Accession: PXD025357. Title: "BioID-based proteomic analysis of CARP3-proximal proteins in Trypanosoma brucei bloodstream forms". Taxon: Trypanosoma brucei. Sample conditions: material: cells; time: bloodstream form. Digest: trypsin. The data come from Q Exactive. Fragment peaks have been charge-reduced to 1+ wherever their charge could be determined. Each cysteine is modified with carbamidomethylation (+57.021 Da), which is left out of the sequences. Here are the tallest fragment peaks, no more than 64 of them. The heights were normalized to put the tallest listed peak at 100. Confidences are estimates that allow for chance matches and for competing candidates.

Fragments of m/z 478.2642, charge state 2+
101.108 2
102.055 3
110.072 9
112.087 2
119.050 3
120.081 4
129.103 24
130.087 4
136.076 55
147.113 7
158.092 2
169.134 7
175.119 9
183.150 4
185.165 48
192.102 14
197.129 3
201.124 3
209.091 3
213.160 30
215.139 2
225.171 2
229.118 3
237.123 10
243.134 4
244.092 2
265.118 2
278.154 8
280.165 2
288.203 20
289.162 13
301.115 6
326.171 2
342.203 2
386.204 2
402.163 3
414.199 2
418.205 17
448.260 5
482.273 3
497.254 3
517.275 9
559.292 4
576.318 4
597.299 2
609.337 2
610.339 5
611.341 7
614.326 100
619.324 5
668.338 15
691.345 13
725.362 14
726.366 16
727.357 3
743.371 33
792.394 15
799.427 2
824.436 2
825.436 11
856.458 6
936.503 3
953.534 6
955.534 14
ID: VLEPVEGGR 99%
PTMs: none; Precursor mass error: +0.4 ppm; Explained intensity: 49%; Cleavages seen: 7 of 8; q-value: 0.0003; Source protein: Eukaryotic translation initiation factor 3 subunit 7-like protein (Tb06.26G9.950, Q587A3); Protein positions: 48-56; Taxon: Trypanosoma brucei; Residues whose order the peaks leave open: none
Matched peaks: 175.119 is y1 | 289.162 is y3 | 418.205 is y4 | 517.275 is y5 | 614.326 is y6 | 743.371 is y7 | 856.458 is y8 | 213.160 is b2 | 342.203 is b3 | 158.092 is y1-17 | 597.299 is y6-17 | 725.362 is y7-18 | 185.165 is a2 | 169.134 is internal PV-28 | 197.129 is internal PV | 201.124 is internal VE-28 | 215.139 is internal LE-28 | 229.118 is internal VE | 243.134 is internal LE | 244.092 is internal EGG | 326.171 is internal EPV | 102.055 is imm E | 112.087 is imm R-17